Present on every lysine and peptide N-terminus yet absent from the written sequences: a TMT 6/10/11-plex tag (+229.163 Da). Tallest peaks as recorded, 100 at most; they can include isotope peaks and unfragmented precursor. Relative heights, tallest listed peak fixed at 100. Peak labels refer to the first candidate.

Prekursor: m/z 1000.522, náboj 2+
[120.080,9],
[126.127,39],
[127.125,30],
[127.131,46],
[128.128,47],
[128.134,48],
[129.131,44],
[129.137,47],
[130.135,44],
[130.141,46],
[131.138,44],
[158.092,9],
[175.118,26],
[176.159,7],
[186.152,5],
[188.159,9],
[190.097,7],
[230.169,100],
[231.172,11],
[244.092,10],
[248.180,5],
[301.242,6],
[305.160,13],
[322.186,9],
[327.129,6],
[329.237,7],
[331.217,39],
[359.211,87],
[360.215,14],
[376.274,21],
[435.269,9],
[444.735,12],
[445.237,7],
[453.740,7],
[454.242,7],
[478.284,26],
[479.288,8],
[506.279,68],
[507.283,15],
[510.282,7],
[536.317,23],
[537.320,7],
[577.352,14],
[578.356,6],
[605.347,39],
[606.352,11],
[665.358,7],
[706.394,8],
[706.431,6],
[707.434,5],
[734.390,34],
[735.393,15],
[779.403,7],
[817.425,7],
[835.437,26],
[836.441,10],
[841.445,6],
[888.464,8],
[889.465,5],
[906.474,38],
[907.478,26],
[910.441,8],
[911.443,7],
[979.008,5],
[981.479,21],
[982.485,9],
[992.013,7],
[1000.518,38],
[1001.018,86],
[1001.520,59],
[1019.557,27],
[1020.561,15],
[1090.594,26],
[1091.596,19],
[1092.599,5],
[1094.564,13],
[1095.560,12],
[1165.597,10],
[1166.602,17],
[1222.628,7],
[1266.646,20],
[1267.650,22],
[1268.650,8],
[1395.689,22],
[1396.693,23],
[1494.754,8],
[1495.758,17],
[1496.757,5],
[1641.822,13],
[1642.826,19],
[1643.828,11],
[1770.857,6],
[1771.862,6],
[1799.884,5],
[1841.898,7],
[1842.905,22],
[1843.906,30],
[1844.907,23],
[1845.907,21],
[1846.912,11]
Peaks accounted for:
175.118: y1
322.186: y2
435.269: y3
536.317: y4
665.358: y5
779.403: y6
910.441: y7
981.479: y8
1094.564: y9
1165.597: y10
1266.646: y11
1395.689: y12
1494.754: y13
1641.822: y14
359.211: b1
506.279: b2
605.347: b3
734.390: b4
835.437: b5
906.474: b6
1019.557: b7
1090.594: b8
158.092: y1-NH3
305.160: y2-NH3
817.425: b5-H2O
888.464: b6-H2O
331.217: a1
478.284: a2
577.352: a3
706.394: a4
992.013: parent-NH3++
1000.518: parent++
244.092: internal NE
120.080: imm(F)
230.169: intact tag
126.127: reporter ion
127.125: reporter ion
127.131: reporter ion
128.128: reporter ion
128.134: reporter ion
129.131: reporter ion
129.137: reporter ion
130.135: reporter ion
130.141: reporter ion
131.138: reporter ion
231.172: intact tag iso1
360.215: b1 iso1
479.288: a2 iso1
507.283: b2 iso1
537.320: y4 iso1
578.356: a3 iso1
606.352: b3 iso1
735.393: b4 iso1
836.441: b5 iso1
889.465: b6-H2O iso1
907.478: b6 iso1
911.443: y7 iso1
982.485: y8 iso1
1001.018: parent++ iso1
1001.520: parent++ iso2
1020.561: b7 iso1
1091.596: b8 iso1
1092.599: b8 iso2
1095.560: y9 iso1
1267.650: y11 iso1
1268.650: y11 iso2
1396.693: y12 iso1
1642.826: y14 iso1
1643.828: y14 iso2
Best match: EFVETALAMNETLFR
ID confidence: 99%
Monoisotopic mass: 1999.0288 Da
Intensity explained: 84%
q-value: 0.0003
Protein match: Polyadenylate-binding protein 2 (Pabp2, Q7KNF2)
Location: 148-162
Stretches of unproven order: none

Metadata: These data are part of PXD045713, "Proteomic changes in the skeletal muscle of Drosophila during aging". Sample from Drosophila melanogaster. Peptides were generated by digestion with trypsin. Acquisition: HCD on Orbitrap Fusion.